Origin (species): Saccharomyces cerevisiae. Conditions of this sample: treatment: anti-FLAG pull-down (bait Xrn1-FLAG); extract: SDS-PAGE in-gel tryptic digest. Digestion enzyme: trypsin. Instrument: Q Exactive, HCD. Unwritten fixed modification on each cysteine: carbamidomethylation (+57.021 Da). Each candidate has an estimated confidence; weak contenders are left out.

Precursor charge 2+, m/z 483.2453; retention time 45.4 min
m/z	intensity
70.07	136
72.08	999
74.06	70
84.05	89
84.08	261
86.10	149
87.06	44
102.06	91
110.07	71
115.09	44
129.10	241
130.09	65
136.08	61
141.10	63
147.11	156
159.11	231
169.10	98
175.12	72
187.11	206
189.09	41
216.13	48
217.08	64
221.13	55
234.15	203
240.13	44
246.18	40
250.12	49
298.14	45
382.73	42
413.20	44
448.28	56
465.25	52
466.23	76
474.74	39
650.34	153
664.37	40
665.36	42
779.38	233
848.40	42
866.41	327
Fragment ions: y1 +K = 147.11 | y2 +V = 246.18 | y4 +TT = 448.28 | y6 +SD = 650.34 | y7 +E = 779.38 | y8 +S = 866.41 | b2 +VS = 187.11 | y1-H2O = 129.10 | y1-NH3 = 130.09 | y8-H2O = 848.40 | b2-H2O = 169.10 | b3-H2O = 298.14 | a2 = 159.11 | SE-CO internal = 189.09 | SE internal = 217.08 | imm(V) = 72.08 | imm(T) = 74.06 | imm(E-H2O) = 84.05 | imm(K-NH3) = 84.08 | imm(E) = 102.06
Top hit: VSESDTTVK
Certainty: firm, 99%
Lower-ranked matches: nothing close
Modified residues: none | Calculated mass: 964.4713 Da | Cleavages seen: 6 of 8 | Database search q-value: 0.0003 | Species: Saccharomyces cerevisiae